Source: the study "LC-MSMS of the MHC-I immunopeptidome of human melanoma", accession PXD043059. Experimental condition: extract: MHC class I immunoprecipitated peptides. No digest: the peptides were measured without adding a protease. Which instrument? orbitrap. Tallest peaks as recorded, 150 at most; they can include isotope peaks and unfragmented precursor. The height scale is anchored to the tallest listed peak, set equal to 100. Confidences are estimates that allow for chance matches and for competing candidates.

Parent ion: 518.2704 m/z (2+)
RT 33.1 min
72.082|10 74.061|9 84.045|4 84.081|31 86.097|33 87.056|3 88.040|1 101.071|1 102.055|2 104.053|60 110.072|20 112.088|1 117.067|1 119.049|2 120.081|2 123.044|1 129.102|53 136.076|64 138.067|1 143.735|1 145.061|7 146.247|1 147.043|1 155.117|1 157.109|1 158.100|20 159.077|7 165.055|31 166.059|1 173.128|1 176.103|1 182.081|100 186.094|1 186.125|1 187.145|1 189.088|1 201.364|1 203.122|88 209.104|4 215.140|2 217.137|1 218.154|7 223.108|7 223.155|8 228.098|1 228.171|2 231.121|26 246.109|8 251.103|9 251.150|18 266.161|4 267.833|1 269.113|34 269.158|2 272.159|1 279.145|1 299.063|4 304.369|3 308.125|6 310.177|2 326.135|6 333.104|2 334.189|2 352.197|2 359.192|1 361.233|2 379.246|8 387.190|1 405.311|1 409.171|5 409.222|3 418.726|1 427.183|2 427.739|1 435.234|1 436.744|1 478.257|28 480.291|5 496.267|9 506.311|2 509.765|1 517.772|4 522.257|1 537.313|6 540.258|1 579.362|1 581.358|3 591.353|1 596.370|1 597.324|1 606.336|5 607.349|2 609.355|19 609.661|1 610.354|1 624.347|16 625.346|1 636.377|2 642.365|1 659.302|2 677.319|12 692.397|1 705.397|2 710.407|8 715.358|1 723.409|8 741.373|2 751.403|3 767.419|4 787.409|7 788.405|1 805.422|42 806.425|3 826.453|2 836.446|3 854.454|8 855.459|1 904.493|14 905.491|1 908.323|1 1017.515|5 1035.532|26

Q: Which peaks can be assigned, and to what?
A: 182.081 = y1 | 269.113 = y2 | 326.135 = y3 | 427.183 = y4 | 540.258 = y5 | 677.319 = y6 | 805.422 = y7 | 904.493 = y8 | 496.267 = b4 | 609.355 = b5 | 710.407 = b6 | 767.419 = b7 | 854.454 = b8 | 427.739 = b8²⁺ | 251.103 = y2-H2O | 308.125 = y3-H2O | 409.171 = y4-H2O | 522.257 = y5-H2O | 787.409 = y7-H2O | 478.257 = b4-H2O | 591.353 = b5-H2O | 692.397 = b6-H2O | 836.446 = b8-H2O | 418.726 = b8-H2O²⁺ | 203.122 = a2 | 581.358 = a5 | 509.765 = precursor-NH3²⁺ | 1035.532 = precursor | 117.067 = internal GS-CO | 145.061 = internal GS | 159.077 = internal TG | 187.145 = internal IT-CO | 215.140 = internal IT | 223.155 = internal HI-CO | 228.098 = internal TGS-H2O | 228.171 = internal VK | 246.109 = internal TGS | 251.150 = internal HI | 266.161 = internal KH | 272.159 = internal ITG | 334.189 = internal HIT-H2O | 352.197 = internal HIT | 359.192 = internal ITGS | 379.246 = internal KHI | 409.222 = internal HITG | 480.291 = internal KHIT | 72.082 = imm. V | 74.061 = imm. T | 84.081 = imm. K-NH3 | 86.097 = imm. L/I | 104.053 = imm. M | 110.072 = imm. H | 136.076 = imm. Y | 610.354 = b5 isotope | 806.425 = y7 isotope | 855.459 = b8 isotope | 905.491 = y8 isotope

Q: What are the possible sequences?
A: MVKHITGSY (firm)

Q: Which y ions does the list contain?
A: y1, y2, y3, y4, y5, y6, y7 and y8.

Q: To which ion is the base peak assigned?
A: Peak m/z 182.081 -> y1: the last residue (Y), charge 1+.

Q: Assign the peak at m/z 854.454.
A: At m/z 854.454: b8, corresponding to the first 8 residues (MVKHITGS), charge 1+.

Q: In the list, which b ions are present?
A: b4, b5, b6, b7 and b8.